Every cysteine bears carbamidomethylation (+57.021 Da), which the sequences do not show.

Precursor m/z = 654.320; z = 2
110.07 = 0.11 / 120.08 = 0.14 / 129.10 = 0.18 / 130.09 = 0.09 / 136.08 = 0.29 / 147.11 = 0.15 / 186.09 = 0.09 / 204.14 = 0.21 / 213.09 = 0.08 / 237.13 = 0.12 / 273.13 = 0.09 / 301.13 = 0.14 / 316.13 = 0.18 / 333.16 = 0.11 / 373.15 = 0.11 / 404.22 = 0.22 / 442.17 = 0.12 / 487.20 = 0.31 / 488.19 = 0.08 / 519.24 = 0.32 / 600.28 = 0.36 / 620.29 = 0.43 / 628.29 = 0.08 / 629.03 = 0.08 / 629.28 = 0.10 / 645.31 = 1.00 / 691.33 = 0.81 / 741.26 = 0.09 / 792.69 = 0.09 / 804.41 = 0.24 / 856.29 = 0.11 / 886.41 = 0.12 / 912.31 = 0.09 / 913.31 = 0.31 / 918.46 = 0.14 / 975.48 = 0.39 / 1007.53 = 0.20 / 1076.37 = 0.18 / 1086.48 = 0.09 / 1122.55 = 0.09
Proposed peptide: QGFGNIATN[Deamidated]AEGK
ID confidence: 0.99
Alternative assignments: none found
Mods: deamidation on N9
Matched intensity: 70%
Residues the ladder does not order: Q1-G2, A10-E11
Labelled peaks:
parent-H2O²⁺ 645.31
y7 691.33
y6 620.29
y10 975.48
b6-NH3 600.28
y5 519.24
b5-NH3 487.20
y8 804.41
y4 404.22
y2 204.14
y1-H2O 129.10
b3-NH3 316.13
y1 147.11
y9 918.46
immonium F 120.08
b9-H2O 886.41
b3 333.16
b4-NH3 373.15
y11 1122.55
y1-NH3 130.09
b2 186.09

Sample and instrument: The proteins were cleaved with trypsin. The measurements used Orbitrap Fusion Lumos as the mass spectrometer and HCD for fragmentation.